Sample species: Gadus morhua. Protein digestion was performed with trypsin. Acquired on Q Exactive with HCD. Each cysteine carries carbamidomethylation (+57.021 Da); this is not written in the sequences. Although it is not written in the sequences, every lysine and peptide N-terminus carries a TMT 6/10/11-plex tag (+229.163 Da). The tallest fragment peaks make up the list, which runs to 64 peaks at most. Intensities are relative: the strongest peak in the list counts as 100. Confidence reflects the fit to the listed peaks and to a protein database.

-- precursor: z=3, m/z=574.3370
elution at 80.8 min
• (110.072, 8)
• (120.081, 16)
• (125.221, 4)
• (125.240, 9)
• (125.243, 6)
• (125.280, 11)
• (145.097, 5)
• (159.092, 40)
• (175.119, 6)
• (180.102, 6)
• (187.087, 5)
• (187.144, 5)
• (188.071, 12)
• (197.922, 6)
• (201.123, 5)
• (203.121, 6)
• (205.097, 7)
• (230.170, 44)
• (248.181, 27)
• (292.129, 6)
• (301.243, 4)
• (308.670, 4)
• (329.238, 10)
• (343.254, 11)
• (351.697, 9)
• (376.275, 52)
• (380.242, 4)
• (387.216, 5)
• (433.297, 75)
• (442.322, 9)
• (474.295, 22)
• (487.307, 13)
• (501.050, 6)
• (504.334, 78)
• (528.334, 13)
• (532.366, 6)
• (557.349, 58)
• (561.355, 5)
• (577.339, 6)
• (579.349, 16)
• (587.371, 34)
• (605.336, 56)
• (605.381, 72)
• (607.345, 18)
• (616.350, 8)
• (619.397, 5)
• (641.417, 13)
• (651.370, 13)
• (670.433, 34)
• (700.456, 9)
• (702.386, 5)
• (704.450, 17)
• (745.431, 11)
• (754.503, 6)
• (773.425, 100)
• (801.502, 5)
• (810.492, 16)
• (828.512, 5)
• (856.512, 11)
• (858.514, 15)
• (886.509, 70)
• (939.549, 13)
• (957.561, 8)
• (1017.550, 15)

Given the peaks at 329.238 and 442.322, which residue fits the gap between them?
It works out to 113.084, which fits leucine or isoleucine (L/I) (residue mass 113.084).

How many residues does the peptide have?
The peptide is 10 residues long.

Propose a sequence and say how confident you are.
VLDLWTLM[+15.9949]QK
Est. probability: 90%
Runners-up: -

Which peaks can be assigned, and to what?
immonium W 159.092; intact tag 230.170; a1 301.243; b1 329.238; y1 376.275; b2 442.322; y2-NH3 487.307; y2 504.334; b3 557.349; y3-CH4SO 587.371; y3 651.370; b4 670.433; y4-CH4SO 700.456; y5-CH4SO 801.502; a5 828.512; b5 856.512; b6-H2O 939.549; b6 957.561

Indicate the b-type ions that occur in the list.
b1, b2, b3, b4, b5 and b6.

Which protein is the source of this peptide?
Isoamyl acetate-hydrolyzing esterase 1 homolog (IAH1, A0A8C4ZD68), residues 170 to 179.